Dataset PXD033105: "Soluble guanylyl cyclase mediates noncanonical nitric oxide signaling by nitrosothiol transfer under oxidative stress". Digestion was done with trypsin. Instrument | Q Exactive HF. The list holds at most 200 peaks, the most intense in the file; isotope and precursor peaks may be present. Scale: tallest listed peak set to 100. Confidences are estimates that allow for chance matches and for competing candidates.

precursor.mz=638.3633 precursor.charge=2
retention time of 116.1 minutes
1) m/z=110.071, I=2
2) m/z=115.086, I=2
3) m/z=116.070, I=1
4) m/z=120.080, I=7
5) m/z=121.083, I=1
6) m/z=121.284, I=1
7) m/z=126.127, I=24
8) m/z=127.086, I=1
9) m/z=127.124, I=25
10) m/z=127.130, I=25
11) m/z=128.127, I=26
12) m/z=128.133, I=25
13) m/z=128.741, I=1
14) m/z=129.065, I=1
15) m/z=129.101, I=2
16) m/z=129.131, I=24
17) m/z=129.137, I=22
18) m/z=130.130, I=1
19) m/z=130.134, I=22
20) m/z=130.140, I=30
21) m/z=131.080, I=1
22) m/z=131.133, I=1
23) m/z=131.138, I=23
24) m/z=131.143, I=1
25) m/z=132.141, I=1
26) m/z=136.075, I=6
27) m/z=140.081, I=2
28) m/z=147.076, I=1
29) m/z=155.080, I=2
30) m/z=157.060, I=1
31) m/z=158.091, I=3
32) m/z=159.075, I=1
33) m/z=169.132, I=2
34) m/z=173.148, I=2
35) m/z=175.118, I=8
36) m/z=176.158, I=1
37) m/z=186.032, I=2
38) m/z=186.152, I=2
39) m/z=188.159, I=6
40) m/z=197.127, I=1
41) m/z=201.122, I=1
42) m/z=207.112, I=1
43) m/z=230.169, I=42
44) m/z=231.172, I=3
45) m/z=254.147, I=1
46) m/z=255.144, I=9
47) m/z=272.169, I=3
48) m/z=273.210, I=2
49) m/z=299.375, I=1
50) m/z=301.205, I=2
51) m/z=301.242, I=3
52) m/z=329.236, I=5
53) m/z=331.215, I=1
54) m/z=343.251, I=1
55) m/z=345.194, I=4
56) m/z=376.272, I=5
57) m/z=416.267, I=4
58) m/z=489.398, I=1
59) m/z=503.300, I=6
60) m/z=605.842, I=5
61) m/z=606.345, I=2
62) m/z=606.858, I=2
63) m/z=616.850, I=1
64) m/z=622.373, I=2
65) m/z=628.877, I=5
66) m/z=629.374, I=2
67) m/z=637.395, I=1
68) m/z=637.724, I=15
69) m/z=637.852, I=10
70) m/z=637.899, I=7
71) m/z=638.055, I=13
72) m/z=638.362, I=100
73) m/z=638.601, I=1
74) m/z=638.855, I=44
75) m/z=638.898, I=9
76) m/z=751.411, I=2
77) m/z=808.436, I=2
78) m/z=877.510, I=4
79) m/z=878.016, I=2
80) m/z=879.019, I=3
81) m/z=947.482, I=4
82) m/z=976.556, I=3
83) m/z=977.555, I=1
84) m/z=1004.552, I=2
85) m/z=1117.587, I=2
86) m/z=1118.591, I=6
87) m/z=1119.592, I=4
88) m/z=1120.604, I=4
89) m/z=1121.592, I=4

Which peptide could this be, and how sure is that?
{"(+229.16)-VSSFTGPVPR": 0.99}

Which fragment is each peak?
{"175.12": "y1", "272.17": "y2", "947.48": "y9", "329.24": "b1", "416.27": "b2", "503.30": "b3", "751.41": "b5", "808.44": "b6", "1004.55": "b8", "158.09": "y1-NH3", "255.14": "y2-NH3", "301.24": "a1", "976.56": "a8", "638.36": "prec^2", "254.15": "internal GPV", "120.08": "imm(F)", "230.17": "intact tag", "126.13": "tag reporter", "127.12": "tag reporter", "127.13": "tag reporter", "128.13": "tag reporter", "128.13": "tag reporter", "129.13": "tag reporter", "129.14": "tag reporter", "130.13": "tag reporter", "130.13": "tag reporter", "130.14": "tag reporter", "131.13": "tag reporter", "131.14": "tag reporter", "131.14": "tag reporter", "121.08": "imm(F) 13C", "132.14": "tag reporter 13C", "231.17": "intact tag 13C", "977.56": "a8 13C"}

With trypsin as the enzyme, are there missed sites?
None.

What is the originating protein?
Host cell factor 2 (Hcfc2, Q9D968, Mus musculus), residues 12 to 21 (other genes whose proteins hold it: 1).

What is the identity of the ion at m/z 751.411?
The peak at m/z 751.411 is assigned to b5, which represents the first 5 residues (VSSFT), charge 1+.